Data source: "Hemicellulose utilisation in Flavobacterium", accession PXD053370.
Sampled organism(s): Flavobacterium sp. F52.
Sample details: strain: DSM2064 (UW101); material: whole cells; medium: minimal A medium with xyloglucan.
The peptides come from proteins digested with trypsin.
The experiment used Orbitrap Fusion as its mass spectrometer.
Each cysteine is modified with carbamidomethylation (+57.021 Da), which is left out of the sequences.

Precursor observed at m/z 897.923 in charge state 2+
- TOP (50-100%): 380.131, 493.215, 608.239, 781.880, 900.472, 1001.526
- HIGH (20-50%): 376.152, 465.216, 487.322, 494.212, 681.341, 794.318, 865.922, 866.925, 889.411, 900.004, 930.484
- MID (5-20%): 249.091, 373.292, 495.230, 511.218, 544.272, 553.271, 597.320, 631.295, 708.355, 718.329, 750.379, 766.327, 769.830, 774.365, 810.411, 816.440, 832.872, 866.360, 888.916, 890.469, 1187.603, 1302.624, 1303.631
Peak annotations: y4 at 487.322 | y7 +DDV at 816.440 | y8 +N at 930.484 | y9 +A at 1001.526 | y10 +W at 1187.603 | y11 +D at 1302.624 | y12++ +I at 708.355 | y13++ +M[Oxidation] at 781.880 | b3 +TMM[Oxidation] at 380.131 | b4 +I at 493.215 | b5 +D at 608.239 | b6 +W at 794.318 | a4 at 465.216 | a6 at 766.327 | precursor-CH4SO++ at 865.922 | precursor-H2O++ at 888.916 | precursor-NH3++ at 889.411 | internal-M[Oxidation]ID at 376.152 | y11 iso1 at 1303.631
Proposed peptide: TMM[Oxidation]IDWANDDVNLLK
ID confidence: 75%
Other possibilities: TM[Oxidation]MIDWANDDVNLLK, 20%
Too few site-determining ions to place the modification firmly.
Protein match: Ketol-acid reductoisomerase (NADP(+)) (ilvC, A0A444VYI4) | Residues: 315-329 | Neutral mass: 1793.831 Da